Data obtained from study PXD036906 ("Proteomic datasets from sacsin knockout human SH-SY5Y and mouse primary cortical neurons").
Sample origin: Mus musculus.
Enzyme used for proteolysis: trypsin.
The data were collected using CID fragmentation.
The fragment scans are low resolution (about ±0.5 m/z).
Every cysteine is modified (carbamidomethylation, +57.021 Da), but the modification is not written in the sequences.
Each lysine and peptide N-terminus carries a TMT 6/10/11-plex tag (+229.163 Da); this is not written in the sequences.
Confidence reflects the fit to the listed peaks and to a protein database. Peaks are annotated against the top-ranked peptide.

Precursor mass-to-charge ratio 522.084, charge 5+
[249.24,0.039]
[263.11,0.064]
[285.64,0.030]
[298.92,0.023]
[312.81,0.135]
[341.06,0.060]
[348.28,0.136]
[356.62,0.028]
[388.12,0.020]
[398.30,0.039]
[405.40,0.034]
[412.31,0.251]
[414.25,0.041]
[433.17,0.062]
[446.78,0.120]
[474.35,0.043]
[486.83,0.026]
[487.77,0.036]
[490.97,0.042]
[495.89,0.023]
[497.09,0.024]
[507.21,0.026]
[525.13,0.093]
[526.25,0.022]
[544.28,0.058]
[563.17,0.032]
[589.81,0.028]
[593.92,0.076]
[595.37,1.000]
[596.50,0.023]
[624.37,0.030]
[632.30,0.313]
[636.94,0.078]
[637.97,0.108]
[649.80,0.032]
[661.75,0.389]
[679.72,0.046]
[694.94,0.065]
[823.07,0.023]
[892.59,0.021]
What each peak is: [(312.81, "b4²⁺"), (348.28, "b5²⁺"), (388.12, "b2"), (412.31, "b6²⁺"), (433.17, "y2"), (497.09, "a3"), (507.21, "b3-H2O"), (525.13, "b3"), (526.25, "b3 13C"), (595.37, "y12³⁺"), (624.37, "b4"), (637.97, "y13³⁺"), (661.75, "y14³⁺")]
Top hit: ASHVAQPSENGKDEQHGK (almost certain, 99%)
Modified residues: only the fixed ones; Backbone bonds with an ion: 6 of 17; Protein: Membrane-bound glycerophospholipid O-acyltransferase 2 (Mboat2, Q8R3I2); Location: 206-223; Taxon: Mus musculus; Measured neutral mass: 2605.384 Da